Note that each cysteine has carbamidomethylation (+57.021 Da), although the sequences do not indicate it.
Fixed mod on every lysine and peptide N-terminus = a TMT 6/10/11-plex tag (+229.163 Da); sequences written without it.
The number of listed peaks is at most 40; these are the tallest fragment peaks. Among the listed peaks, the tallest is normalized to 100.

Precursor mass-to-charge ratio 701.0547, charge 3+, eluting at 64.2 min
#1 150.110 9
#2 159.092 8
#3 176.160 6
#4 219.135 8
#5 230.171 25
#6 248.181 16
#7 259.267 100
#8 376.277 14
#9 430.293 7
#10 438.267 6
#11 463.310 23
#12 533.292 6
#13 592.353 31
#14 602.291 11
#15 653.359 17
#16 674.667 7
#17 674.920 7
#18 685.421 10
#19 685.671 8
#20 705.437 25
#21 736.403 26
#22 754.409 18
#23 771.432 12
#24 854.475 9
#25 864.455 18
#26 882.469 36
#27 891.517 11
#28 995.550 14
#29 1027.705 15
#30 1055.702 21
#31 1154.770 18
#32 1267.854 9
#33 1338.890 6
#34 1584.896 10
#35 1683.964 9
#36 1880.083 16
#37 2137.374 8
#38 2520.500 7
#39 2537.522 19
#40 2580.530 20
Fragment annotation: 376.277 is y1; 463.310 is y2; 592.353 is y3; 705.437 is y4; 891.517 is y5; 438.267 is b2; 653.359 is b4; 754.409 is b5; 882.469 is b6; 995.550 is b7; 736.403 is b5-H2O; 864.455 is b6-H2O; 854.475 is a6; 159.092 is W immonium; 230.171 is intact tag
Match: AHTNTQLSQWLESK
Probability: 99%
Modifications: only the fixed ones
Calculated monoisotopic mass: 2100.1369 Da
Error: +2.5 ppm
Matched intensity: 44%

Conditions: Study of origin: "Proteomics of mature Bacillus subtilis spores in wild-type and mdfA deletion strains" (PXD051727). The material is from Bacillus subtilis PY79. Recorded for this sample: strain: PY79; material: mature spores; extract: high pH reversed-phase peptide fraction; fraction: 7. Protease: trypsin. MS/MS acquired on Orbitrap Fusion.